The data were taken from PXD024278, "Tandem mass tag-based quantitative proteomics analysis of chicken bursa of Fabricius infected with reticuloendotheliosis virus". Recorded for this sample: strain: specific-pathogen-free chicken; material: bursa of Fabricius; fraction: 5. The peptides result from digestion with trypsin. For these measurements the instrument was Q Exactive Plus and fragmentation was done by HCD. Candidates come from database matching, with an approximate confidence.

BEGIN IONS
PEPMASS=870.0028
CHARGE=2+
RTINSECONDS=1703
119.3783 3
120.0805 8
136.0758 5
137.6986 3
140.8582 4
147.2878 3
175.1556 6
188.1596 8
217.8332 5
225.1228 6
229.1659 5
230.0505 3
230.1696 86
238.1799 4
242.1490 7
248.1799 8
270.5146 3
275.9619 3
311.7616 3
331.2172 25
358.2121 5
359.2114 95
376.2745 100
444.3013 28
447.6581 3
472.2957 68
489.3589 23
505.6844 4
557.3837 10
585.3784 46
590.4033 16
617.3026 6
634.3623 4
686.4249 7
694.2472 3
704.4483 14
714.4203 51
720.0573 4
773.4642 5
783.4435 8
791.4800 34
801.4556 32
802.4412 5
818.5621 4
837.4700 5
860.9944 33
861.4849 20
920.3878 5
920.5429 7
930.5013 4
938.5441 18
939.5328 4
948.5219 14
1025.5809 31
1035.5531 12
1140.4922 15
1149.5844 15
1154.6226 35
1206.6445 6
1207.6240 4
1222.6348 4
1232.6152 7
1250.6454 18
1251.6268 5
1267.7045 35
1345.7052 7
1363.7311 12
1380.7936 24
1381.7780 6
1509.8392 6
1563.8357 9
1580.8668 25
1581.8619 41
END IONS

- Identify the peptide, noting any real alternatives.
  (+229.16)-EIIESFSNTIK(+229.16) [confident]

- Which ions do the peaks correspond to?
  y1 (376.2745); y2 (489.3589); y3 (590.4033); y4 (704.4483); y5 (791.4800); y6 (938.5441); y7 (1025.5809); y8 (1154.6226); y9 (1267.7045); y9(2+) (634.3623); y10 (1380.7936); b1 (359.2114); b2 (472.2957); b3 (585.3784); b4 (714.4203); b5 (801.4556); b6 (948.5219); b7 (1035.5531); b9 (1250.6454); b10 (1363.7311); y5-18 (773.4642); y6-18 (920.5429); b5-18 (783.4435); b10-18 (1345.7052); a1 (331.2172); a2 (444.3013); a3 (557.3837); a4 (686.4249); precursor-18(2+) (860.9944); precursor-17(2+) (861.4849); immonium F (120.0805); intact tag (230.1696)

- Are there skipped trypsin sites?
  There are none.

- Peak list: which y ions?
  y1, y2, y3, y4, y5, y6, y7, y8, y9 and y10.

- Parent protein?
  FCH and mu domain containing endocytic adaptor 2 (A0A8V0YRI6), residues 215 to 225 (not unique: other genes encoding it, 1).